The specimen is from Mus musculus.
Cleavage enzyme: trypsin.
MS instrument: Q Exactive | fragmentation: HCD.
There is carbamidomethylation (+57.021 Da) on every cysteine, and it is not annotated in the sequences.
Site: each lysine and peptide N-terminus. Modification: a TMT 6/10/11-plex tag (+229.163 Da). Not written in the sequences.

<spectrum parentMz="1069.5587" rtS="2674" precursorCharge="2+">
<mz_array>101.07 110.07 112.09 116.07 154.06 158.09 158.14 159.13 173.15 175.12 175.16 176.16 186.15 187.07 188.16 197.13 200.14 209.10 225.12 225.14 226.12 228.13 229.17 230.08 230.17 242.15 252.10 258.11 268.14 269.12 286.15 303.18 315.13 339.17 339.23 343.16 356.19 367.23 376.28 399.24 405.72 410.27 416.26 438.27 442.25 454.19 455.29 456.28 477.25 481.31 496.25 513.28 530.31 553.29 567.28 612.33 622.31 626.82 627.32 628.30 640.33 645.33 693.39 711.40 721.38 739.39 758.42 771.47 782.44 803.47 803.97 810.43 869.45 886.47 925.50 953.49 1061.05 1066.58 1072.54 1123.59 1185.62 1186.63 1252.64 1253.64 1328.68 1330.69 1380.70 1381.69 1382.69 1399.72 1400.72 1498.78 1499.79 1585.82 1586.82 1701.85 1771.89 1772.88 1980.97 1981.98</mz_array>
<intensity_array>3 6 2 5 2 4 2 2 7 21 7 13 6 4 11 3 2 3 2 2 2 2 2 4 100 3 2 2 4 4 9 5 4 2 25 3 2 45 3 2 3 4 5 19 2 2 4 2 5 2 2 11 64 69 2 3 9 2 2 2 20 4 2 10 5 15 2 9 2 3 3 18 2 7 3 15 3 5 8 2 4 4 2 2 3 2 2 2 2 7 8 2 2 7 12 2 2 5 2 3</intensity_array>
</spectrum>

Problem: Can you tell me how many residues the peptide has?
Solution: It contains 17 residues.

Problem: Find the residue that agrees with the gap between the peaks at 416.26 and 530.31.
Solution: Observed difference: 114.05. Matching residue: asparagine (N). Residue mass: 114.04.

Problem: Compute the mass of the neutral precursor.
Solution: Applying (m/z − 1.00728) × 2 yields 2137.103 Da.

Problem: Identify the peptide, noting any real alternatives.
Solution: HADTVAELGEQIDNLQR (confident)

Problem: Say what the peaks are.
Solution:
m/z 101.07: Q immonium
m/z 110.07: H immonium
m/z 112.09: R-NH3 immonium
m/z 158.09: y1-NH3
m/z 175.12: y1
m/z 187.07: int(AD)
m/z 200.14: int(NL-CO)
m/z 228.13: int(NL)
m/z 230.08: int(DN)
m/z 230.17: tag ion
m/z 242.15: int(QI)
m/z 258.11: int(EQ)
m/z 286.15: y2-NH3
m/z 303.18: y2
m/z 315.13: int(GEQ)
m/z 339.23: a1
m/z 343.16: int(IDN)
m/z 356.19: int(NLQ)
m/z 367.23: b1
m/z 399.24: y3-NH3
m/z 410.27: a2
m/z 416.26: y3
m/z 438.27: b2
m/z 513.28: y4-NH3
m/z 530.31: y4
m/z 553.29: b3
m/z 626.82: b10^2
m/z 627.32: y5-H2O
m/z 628.30: y5-NH3
m/z 645.33: y5
m/z 758.42: y6
m/z 869.45: y7-NH3
m/z 886.47: y7
m/z 953.49: b7
m/z 1061.05: p-NH3^2
m/z 1066.58: b8
m/z 1072.54: y9
m/z 1123.59: b9
m/z 1185.62: y10
m/z 1186.63: y10+i
m/z 1252.64: b10
m/z 1253.64: b10+i
m/z 1380.70: b11
m/z 1381.69: b11+i
m/z 1382.69: b11+2i
m/z 1585.82: y14
m/z 1586.82: y14+i
m/z 1771.89: y16
m/z 1772.88: y16+i

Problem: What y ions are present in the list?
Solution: y1, y2, y3, y4, y5, y6, y7, y9, y10, y14 and y16.

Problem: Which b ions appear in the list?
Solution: b1, b2, b3, b7, b8, b9, b10 and b11.